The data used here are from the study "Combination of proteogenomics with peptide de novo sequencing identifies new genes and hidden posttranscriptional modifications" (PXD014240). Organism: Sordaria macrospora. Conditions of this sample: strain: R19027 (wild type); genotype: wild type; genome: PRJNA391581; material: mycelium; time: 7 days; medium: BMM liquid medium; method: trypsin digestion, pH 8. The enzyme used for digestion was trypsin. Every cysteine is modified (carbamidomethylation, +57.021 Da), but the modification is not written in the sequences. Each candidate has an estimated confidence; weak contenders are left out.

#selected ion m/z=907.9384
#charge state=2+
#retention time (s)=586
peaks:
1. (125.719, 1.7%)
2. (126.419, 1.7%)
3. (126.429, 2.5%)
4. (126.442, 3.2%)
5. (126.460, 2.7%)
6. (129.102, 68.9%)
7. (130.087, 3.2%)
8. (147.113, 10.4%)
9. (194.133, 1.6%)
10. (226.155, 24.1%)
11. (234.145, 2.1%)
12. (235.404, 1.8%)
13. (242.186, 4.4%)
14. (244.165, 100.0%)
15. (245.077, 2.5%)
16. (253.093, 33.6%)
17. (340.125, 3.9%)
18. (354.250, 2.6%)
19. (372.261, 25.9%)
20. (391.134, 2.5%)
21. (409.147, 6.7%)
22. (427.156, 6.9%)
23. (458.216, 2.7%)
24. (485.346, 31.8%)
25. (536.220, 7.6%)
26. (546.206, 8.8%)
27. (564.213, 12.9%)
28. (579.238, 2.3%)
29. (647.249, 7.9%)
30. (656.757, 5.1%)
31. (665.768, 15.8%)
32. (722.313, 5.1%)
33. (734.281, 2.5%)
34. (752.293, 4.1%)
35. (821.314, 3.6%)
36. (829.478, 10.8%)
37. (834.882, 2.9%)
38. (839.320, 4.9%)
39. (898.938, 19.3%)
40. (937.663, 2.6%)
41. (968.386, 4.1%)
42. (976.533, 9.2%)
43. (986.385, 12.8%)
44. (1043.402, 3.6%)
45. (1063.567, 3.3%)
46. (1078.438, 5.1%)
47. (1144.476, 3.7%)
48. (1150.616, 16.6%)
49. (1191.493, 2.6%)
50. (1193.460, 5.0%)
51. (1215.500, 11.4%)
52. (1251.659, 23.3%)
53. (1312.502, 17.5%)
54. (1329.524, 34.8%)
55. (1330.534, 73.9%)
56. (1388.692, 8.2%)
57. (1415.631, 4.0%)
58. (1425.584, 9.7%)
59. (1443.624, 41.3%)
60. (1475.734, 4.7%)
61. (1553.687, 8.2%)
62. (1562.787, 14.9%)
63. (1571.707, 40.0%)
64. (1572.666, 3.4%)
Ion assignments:
* 147.113 = y1
* 244.165 = y2
* 372.261 = y3
* 485.346 = y4
* 829.478 = y8
* 976.533 = y9
* 1063.567 = y10
* 1150.616 = y11
* 1251.659 = y12
* 1388.692 = y13
* 1475.734 = y14
* 1562.787 = y15
* 253.093 = b2
* 340.125 = b3
* 427.156 = b4
* 564.213 = b5
* 752.293 = b7
* 839.320 = b8
* 986.385 = b9
* 1043.402 = b10
* 1144.476 = b11
* 1215.500 = b12
* 1330.534 = b13
* 665.768 = b13^2
* 1443.624 = b14
* 722.313 = b14^2
* 1571.707 = b15
* 834.882 = b16^2
* 129.102 = y1-H2O
* 130.087 = y1-NH3
* 226.155 = y2-H2O
* 354.250 = y3-H2O
* 409.147 = b4-H2O
* 546.206 = b5-H2O
* 647.249 = b6-H2O
* 734.281 = b7-H2O
* 821.314 = b8-H2O
* 968.386 = b9-H2O
* 1312.502 = b13-H2O
* 656.757 = b13-H2O^2
* 1425.584 = b14-H2O
* 1553.687 = b15-H2O
* 536.220 = a5
* 898.938 = p-H2O^2
* 242.186 = internal IK
ID: HDSSHTSSFGTADIKPK
Chance of being right: 0.99
Alternative assignments: n/a
Modified residues: none; Molecular formula: C77H119N23O28; Error: +1.5 ppm; Explained intensity: 90%; Cleavages seen: 15 of 16; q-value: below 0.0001; Protein match: Uncharacterized protein (SMACR_05340, A0A8S8ZSR6); Position in protein: 182-198; Measured neutral mass: 1813.862 Da; Stretches of unproven order: H1-D2